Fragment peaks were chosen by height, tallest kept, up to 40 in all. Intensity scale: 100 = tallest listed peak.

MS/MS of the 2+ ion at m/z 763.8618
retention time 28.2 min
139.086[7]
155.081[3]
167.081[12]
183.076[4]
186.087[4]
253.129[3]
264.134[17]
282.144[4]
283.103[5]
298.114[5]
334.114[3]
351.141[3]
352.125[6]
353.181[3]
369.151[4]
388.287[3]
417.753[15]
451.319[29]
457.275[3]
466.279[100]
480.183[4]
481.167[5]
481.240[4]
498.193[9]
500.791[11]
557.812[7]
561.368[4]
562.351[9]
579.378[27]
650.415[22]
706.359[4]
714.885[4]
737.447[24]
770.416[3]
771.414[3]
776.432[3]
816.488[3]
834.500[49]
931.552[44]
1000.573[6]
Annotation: 451.319 (y1), 579.378 (y2), 650.415 (y3), 737.447 (y4), 834.500 (y5), 417.753 (y5++), 931.552 (y6), 466.279 (y6++), 561.368 (y2-H2O), 562.351 (y2-NH3), 816.488 (y5-H2O), 457.275 (y6-H2O++), 1000.573 (y7-H3PO4), 500.791 (y7-H3PO4++), 557.812 (y8-H3PO4++), 183.076 (b2-H2O), 498.193 (b5-H3PO4), 186.087 (internal-AN), 264.134 (internal-PPS-H2O), 282.144 (internal-PPS), 353.181 (internal-PPSA), 481.240 (internal-PPSAQ)
ID: [Acetyl]-SANNS[Phospho]PPSAQK[TMTpro]
Estimated probability: 99%
Close rivals: none
Mods: acetylation on the N-terminus, phosphorylation on S5 and a TMTpro tag on K11
Chemical formula: C54[13C]7H101N16[15N]2O25P
Error: -0.5 ppm
Bonds covered: 6 of 10
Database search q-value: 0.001
Species: Homo sapiens
Residues the ladder does not order: S1-S5

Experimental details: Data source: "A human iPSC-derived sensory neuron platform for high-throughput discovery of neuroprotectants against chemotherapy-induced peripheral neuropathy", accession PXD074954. Species: Homo sapiens. The peptides result from digestion with trypsin. Instrument and fragmentation method: Orbitrap Ascend, HCD.